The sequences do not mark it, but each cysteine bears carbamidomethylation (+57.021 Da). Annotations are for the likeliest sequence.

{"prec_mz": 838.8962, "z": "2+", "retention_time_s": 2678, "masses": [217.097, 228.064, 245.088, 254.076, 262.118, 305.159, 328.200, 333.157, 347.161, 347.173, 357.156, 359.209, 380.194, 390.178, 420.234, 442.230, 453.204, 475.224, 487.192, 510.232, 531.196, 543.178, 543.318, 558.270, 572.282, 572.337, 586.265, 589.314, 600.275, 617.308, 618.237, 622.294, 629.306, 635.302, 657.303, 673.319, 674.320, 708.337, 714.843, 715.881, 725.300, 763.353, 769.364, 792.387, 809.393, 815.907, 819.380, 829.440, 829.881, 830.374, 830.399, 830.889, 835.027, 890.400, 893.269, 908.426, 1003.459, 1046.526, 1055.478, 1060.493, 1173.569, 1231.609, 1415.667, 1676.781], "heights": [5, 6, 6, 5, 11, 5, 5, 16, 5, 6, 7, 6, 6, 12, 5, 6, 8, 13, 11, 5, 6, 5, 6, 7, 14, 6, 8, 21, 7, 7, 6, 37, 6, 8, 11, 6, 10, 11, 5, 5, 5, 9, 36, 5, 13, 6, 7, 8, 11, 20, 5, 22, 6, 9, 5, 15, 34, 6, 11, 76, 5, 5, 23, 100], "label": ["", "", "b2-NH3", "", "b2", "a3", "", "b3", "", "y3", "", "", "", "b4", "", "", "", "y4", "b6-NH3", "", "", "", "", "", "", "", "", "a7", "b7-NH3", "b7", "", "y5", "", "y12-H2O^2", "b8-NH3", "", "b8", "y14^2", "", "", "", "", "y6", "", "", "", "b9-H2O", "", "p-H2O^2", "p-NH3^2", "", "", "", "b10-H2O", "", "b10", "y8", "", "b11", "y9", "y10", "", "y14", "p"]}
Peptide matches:
1. FNAGGGLGYAFFQGDR [0.99]
Molecular formula: C77H105N21O22; Calculated monoisotopic mass: 1675.7743 Da; Precursor mass error: +2.1 ppm; Explained intensity: 69%; Species: Caulobacter vibrioides

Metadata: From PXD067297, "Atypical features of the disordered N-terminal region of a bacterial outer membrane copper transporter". The sample was taken from Caulobacter vibrioides NA1000. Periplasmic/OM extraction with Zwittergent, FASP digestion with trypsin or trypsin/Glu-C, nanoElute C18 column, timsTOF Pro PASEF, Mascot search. The sample: strain: NA1000; medium: PYE. The protease used was trypsin. Spectrometer: timsTOF Pro.